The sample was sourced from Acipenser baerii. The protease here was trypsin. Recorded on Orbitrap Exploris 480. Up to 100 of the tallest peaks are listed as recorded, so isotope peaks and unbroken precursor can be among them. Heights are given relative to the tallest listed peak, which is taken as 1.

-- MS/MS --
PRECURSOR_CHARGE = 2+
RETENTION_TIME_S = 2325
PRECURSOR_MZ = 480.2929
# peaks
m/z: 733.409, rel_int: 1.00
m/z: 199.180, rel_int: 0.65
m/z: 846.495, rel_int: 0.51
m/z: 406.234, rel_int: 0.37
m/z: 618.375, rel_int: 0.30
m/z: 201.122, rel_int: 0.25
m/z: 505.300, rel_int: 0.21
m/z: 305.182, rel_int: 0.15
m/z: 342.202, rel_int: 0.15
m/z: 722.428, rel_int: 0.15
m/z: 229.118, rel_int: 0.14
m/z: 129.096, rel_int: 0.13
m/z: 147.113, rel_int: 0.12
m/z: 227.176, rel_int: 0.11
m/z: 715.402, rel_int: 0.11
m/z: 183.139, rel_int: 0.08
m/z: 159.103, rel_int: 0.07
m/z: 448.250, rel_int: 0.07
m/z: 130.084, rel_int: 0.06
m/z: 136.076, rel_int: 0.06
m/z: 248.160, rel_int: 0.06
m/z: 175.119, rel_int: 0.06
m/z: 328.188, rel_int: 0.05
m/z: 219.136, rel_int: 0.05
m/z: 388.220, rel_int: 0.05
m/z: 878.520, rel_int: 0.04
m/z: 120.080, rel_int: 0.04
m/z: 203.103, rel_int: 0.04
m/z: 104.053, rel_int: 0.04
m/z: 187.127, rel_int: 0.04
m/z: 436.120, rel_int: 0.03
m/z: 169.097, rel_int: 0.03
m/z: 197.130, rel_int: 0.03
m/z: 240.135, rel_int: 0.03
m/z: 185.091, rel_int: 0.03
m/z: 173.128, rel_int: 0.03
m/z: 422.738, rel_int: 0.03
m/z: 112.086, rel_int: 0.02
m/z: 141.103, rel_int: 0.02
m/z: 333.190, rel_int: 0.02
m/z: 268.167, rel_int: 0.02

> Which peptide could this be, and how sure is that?
- ILDIVTGTK	0.99

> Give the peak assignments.
y1 (147.11); y2 (248.16); y3 (305.18); y4 (406.23); y5 (505.30); y7 (733.41); y8 (846.50); b2 (227.18); b3 (342.20); y1-NH3 (130.08); y4-H2O (388.22); y7-H2O (715.40); a2 (199.18); int. VT-CO (173.13); int. VT (201.12); int. LD (229.12); int. DIV (328.19)

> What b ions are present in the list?
b2 and b3.

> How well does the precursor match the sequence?
The deviation from the calculated m/z of 480.2922 is +1.4 ppm.

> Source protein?
Beta-hexosaminidase (EOD39_14204, A0A662YNL1, Acipenser ruthenus), residues 375 to 383 (not unique: other genes encoding it, 1).

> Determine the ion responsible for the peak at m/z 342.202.
The peak at m/z 342.202 is the ion b3, which here means the first 3 residues (ILD), charge 1+.